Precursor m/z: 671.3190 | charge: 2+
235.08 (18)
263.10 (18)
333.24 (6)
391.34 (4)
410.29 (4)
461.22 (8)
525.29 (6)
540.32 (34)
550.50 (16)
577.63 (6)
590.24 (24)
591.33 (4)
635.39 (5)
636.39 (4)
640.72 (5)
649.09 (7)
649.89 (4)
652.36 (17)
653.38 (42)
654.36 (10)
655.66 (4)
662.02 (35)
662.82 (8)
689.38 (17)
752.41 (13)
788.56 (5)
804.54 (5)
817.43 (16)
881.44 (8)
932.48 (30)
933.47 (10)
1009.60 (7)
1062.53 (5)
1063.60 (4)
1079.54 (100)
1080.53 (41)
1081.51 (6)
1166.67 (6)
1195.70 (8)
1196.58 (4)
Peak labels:
- 333.24: y3
- 461.22: y4
- 590.24: y5
- 689.38: y6
- 817.43: y7
- 932.48: y8
- 1079.54: y9
- 540.32: y9++
- 263.10: b2
- 410.29: b3
- 525.29: b4
- 653.38: b5
- 752.41: b6
- 881.44: b7
- 1009.60: b8
- 1195.70: b10
- 635.39: b5-H2O
- 235.08: a2
- 662.02: precursor-H2O++
- 591.33: y5 M+1
- 654.36: b5 M+1
- 933.47: y8 M+1
- 1196.58: b10 M+1
Possible identities:
* YVFDQVEQADK	99%
PTMs: none | Molecular formula: C60H88N14O21 | Calculated monoisotopic mass: 1340.6248 Da | Error: -1.0 ppm | Cleavages seen: 8 of 10 | Observed mass: 1340.623 Da | Specificity: one end was not made by the enzyme

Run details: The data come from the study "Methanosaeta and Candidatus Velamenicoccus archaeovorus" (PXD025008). Sample details: run type: fraction series; organism: Methanosaeta and Candidatus Velamenicoccus archaeovorus (enrichment culture); material: cells; medium: methanogenic medium with limonene as carbon source; fraction: gel slice 10. Proteolytic enzyme: trypsin. The peptide ions were fragmented by CID; the mass spectrometer was LTQ Orbitrap Velos. Fragment m/z values are accurate only to about 0.5.